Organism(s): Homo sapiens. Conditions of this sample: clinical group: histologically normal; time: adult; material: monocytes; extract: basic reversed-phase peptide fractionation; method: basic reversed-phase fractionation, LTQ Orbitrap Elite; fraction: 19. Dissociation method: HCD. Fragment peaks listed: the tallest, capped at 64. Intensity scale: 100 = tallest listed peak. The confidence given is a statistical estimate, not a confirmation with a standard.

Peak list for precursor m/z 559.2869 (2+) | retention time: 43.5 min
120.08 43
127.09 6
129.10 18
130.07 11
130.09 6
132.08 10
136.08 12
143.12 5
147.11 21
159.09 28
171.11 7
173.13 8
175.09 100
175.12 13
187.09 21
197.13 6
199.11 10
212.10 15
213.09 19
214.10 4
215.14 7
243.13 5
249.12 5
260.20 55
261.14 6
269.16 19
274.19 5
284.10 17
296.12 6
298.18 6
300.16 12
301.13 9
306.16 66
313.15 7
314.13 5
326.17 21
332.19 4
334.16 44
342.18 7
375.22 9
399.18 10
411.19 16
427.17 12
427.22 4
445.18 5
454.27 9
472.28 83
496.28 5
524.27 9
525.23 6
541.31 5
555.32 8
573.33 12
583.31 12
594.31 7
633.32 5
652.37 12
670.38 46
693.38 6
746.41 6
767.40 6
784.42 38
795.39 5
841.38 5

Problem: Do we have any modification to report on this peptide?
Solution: No modification to report.

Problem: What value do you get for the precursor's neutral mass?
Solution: Neutral mass = 2 × (m/z − 1.00728) = 1116.559 Da.

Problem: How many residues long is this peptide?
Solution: Its length is 9 residues.

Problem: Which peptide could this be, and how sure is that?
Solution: FWNPTPDIK
Conf.: 99%

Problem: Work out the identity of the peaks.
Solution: 147.11: y1 | 260.20: y2 | 375.22: y3 | 472.28: y4 | 573.33: y5 | 670.38: y6 | 784.42: y7 | 334.16: b2 | 129.10: y1-H2O | 130.09: y1-NH3 | 454.27: y4-H2O | 555.32: y5-H2O | 652.37: y6-H2O | 767.40: y7-NH3 | 306.16: a2 | 171.11: PT-CO internal | 199.11: PT internal | 212.10: NP internal | 213.09: PD internal | 296.12: TPD-H2O internal | 301.13: WN internal | 313.15: NPT internal | 314.13: TPD internal | 326.17: PDI internal | 411.19: PTPD internal | 427.22: TPDI internal | 524.27: PTPDI internal | 120.08: immonium F | 159.09: immonium W

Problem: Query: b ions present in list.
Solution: b2.

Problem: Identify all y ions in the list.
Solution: y1, y2, y3, y4, y5, y6 and y7.

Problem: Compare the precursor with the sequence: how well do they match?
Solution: -1.0 ppm, based on a calculated m/z of 559.2875.

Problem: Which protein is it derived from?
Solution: Oxysterol-binding protein-related protein 8 (OSBPL8, Q9BZF1), residues 656 to 664.